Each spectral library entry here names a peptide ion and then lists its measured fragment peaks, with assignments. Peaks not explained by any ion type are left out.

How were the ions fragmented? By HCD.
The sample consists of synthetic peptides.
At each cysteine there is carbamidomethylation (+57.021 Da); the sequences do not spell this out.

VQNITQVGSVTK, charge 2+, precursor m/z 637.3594
130.086; 1 (y1-NH3)
147.113; 5 (y1)
200.140; 6 (a2)
201.124; 2 (internal VT)
211.108; 16 (b2-NH3)
228.134; 74 (b2)
243.109; 2 (internal QN)
248.161; 15 (y2)
325.150; 2 (b3-NH3)
342.177; 33 (b3)
347.230; 2 (y3)
356.193; 2 (internal QNI)
427.266; 12 (a4)
434.259; 4 (y4)
438.238; 2 (b4-NH3)
455.261; 22 (b4)
491.282; 20 (y5)
523.797; 3 (y10^2)
538.298; 3 (b5-H2O)
539.285; 2 (b5-NH3)
556.310; 4 (b5)
578.820; 8 (y11-H2O^2)
587.825; 17 (y11^2)
590.352; 12 (y6)
628.849; 22 (p-NH3^2)
684.367; 4 (b6)
701.381; 1 (y7-NH3)
718.411; 15 (y7)
766.415; 3 (b7-NH3)
783.437; 6 (b7)
801.441; 1 (y8-H2O)
819.457; 75 (y8)
840.454; 1 (b8)
927.493; 2 (b9)
932.543; 20 (y9)
1008.553; 3 (b10-H2O)
1009.536; 1 (b10-NH3)
1026.558; 4 (b10)
1028.575; 1 (y10-H2O)
1029.565; 3 (y10-NH3)
1046.584; 100 (y10)
1127.614; 1 (b11)
1157.623; 2 (y11-NH3)
Estimated probability: 0.99

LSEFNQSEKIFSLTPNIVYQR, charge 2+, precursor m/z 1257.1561
175.119; 10 (y1)
303.177; 5 (y2)
466.243; 12 (y3)
565.308; 10 (y4)
719.333; 8 (b6)
889.491; 46 (y7)
990.525; 23 (y8)
1063.503; 13 (b9)
1092.567; 12 (y18^2)
1103.621; 7 (y9)
1157.084; 6 (y19^2)
1176.595; 32 (b10)
1190.651; 27 (y10)
1248.151; 46 (p-H2O^2)
1248.643; 100 (p-NH3^2)
1323.663; 17 (b11)
1337.716; 42 (y11)
1410.685; 8 (b12)
1450.798; 19 (y12)
1505.759; 5 (b13-H2O)
1523.751; 19 (b13)
1578.897; 11 (y13)
1606.792; 6 (b14-H2O)
1624.818; 23 (b14)
1794.993; 6 (y15)
Estimated probability: 0.99